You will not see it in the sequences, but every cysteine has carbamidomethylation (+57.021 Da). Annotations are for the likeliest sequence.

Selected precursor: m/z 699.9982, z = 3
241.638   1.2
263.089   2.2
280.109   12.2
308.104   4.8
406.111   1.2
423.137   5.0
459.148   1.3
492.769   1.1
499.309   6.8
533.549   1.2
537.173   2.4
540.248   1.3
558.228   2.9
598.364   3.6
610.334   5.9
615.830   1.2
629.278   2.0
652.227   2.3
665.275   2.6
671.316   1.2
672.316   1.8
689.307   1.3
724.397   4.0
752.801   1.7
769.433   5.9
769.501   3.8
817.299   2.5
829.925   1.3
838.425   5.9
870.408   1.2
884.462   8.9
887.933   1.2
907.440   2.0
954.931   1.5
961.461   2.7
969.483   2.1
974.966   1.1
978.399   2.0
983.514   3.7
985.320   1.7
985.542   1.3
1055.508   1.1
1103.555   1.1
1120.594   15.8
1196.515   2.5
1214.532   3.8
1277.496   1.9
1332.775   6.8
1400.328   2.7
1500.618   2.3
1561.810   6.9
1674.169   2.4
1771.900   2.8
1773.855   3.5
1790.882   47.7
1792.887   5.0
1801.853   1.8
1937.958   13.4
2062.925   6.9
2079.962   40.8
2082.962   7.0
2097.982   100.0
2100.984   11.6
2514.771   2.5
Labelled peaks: 598.364 [y5+], 769.433 [y7+], 884.462 [y8+], 983.514 [y9+], 1120.594 [y10+], 610.334 [y11++], 1561.810 [y14+], 838.425 [y15++], 1790.882 [y16+], 1937.958 [y17+], 969.483 [y17++], 308.104 [b2+], 423.137 [b3+], 537.173 [b4+], 978.399 [b8+], 558.228 [b9++], 1214.532 [b10+], 665.275 [b11++], 1500.618 [b13+], 241.638 [y4-NH3++], 1103.555 [y10-NH3+], 829.925 [y15-NH3++], 1773.855 [y16-NH3+], 1196.515 [b10-H2O+], 280.109 [a2+], 2097.982 [p+], 459.148 [internal-DNDN]
Best match: CFDNDNIVHVDGNVNPIR
Reliability: very strong, 99%
Modifications: only the fixed ones; Formula: C88H136N28O30S; Calculated monoisotopic mass: 2096.9698 Da; Error: +1.4 ppm; Share of listed intensity explained: 66%; Bonds covered: 10 of 17; Protein: Ribosome-binding ATPase YchF (ychF, A0A1J7BSA8); Neutral mass: 2096.973 Da; Order taken from the database: D5-I7, G12-N13, V14-R18

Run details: The sample is from Flavobacterium johnsoniae. Protein digestion was performed with trypsin. Spectra from timsTOF Pro.